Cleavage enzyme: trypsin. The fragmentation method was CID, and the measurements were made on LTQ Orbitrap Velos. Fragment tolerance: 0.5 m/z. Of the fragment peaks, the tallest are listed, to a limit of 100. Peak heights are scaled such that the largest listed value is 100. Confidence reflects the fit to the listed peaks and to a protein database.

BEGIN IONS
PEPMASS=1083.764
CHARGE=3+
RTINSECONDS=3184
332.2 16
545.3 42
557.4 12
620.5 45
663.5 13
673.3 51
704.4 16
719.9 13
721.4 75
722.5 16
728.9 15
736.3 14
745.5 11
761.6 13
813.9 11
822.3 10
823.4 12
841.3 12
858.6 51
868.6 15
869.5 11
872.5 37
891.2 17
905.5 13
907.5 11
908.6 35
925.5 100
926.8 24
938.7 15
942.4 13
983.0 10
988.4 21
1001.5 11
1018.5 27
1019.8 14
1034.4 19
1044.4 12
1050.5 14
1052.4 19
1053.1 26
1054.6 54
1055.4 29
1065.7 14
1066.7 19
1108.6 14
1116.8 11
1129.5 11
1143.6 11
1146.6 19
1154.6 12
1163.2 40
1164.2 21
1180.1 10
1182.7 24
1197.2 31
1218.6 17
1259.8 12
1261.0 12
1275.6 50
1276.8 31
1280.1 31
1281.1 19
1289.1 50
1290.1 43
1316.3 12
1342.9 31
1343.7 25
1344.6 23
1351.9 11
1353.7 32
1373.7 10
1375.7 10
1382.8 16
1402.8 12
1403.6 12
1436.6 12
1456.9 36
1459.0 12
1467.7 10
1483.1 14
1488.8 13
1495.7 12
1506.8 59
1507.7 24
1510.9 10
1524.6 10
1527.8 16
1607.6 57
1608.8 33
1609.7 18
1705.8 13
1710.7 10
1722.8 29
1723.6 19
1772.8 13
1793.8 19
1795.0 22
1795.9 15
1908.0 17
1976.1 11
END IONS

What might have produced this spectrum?
GEVC[+57.0215]VQGQC[+57.0215]QEC[+57.0215]ATDANC[+57.0215]QEGFTC[+57.0215]QANK (confidence 0.99)

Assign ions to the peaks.
y3+: 332.2
b5+: 545.3
y5+: 620.5
b6+: 673.3
y6-NH3+: 704.4
y6+: 721.4
y6+ iso1: 722.5
y12++: 728.9
y14++: 822.3
b8+: 858.6
y7+: 868.6
y15++: 872.5
y8+: 925.5
y17++: 988.4
b9-NH3+: 1001.5
b9+: 1018.5
b18++: 1034.4
y18++: 1052.4
y9+: 1054.6
y19++: 1116.8
b10-NH3+: 1129.5
b10+: 1146.6
b20++: 1163.2
y10+: 1182.7
b11+: 1275.6
b11+ iso1: 1276.8
y22++: 1289.1
y11+: 1342.9
y11+ iso1: 1343.7
y24++: 1402.8
y12+: 1456.9
b13-H2O+: 1488.8
b13+: 1506.8
b13+ iso1: 1507.7
y13+: 1527.8
b14+: 1607.6
b14+ iso1: 1608.8
b15+: 1722.8
b16+: 1793.8
b16+ iso1: 1795.0
b17+: 1908.0